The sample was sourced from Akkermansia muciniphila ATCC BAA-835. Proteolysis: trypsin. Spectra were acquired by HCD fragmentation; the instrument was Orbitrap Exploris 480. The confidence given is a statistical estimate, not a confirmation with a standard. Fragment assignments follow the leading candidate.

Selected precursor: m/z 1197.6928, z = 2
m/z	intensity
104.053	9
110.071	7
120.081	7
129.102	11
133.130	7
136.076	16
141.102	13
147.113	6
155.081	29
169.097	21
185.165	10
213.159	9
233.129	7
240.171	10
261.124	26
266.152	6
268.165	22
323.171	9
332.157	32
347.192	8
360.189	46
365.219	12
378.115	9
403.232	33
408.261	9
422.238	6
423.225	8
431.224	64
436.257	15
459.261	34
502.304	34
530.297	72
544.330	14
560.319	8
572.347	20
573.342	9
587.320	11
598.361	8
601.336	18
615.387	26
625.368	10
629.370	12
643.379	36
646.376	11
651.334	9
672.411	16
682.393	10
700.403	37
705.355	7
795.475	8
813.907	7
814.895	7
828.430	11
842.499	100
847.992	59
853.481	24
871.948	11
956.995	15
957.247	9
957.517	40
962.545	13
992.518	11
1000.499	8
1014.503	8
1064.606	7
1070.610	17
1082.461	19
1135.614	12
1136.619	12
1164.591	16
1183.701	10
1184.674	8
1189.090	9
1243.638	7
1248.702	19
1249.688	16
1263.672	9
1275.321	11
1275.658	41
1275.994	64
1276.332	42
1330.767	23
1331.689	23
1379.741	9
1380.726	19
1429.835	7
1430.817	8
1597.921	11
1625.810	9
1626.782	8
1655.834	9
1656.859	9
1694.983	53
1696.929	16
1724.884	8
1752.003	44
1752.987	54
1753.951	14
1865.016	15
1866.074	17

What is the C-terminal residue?
Residue: lysine (K).

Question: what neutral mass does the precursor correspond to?
That works out to 2393.371 Da: (m/z − 1.00728) × 2.

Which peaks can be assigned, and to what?
147.113 [y1 +K]; 646.376 [y6]; 842.499 [y8 +PV]; 957.517 [y9 +D]; 1070.610 [y10 +I]; 1183.701 [y11 +I]; 1330.767 [y12 +F]; 1429.835 [y13 +V]; 1597.921 [y15 +PA]; 1694.983 [y16 +P]; 847.992 [y16++]; 1752.003 [y17 +G]; 169.097 [b2 +AP]; 332.157 [b3 +Y]; 431.224 [b4 +V]; 530.297 [b5 +V]; 643.379 [b6 +L]; 700.403 [b7 +G]; 1064.606 [b11]; 129.102 [y1-H2O]; 625.368 [b6-H2O]; 682.393 [b7-H2O]; 141.102 [a2]; 403.232 [a4]; 502.304 [a5]; 615.387 [a6]; 672.411 [a7]; 266.152 [int. PPA]; 268.165 [int. LGP]; 323.171 [int. GPPA]; 360.189 [int. PYV]; 365.219 [int. LGPP]; 459.261 [int. PYVV]; 572.347 [int. PYVVL]; 629.370 [int. PYVVLG]; 120.081 [imm F]; 136.076 [imm Y]

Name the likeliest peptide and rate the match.
1) APYVVLGPPAVFIIDPVSGELIK, 99%

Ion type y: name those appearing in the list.
y1, y6, y8, y9, y10, y11, y12, y13, y15, y16 and y17.

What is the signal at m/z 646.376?
The m/z 646.376 peak is y6, meaning the last 6 residues (SGELIK), charge 1+.